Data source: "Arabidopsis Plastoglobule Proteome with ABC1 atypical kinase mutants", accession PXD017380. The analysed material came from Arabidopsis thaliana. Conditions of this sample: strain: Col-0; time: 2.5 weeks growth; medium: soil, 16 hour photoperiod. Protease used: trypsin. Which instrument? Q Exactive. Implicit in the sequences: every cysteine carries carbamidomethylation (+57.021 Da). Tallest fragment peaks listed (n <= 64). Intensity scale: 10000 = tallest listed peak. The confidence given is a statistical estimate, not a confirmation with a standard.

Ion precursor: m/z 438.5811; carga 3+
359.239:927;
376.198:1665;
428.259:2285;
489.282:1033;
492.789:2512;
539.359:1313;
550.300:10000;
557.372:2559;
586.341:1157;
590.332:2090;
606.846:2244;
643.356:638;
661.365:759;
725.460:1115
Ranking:
1. TLDEIRPINSR: 99%
Elemental formula: C55H96N18O19
Theoretical neutral mass: 1312.7099 Da
Precursor mass error: +8.8 ppm
Bond coverage: 7 of 10
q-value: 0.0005
Peak labels: 550.300: y9++, 492.789: y8++, 428.259: y7++, 606.846: y10++, 376.198: y3, 586.341: y5, 489.282: y4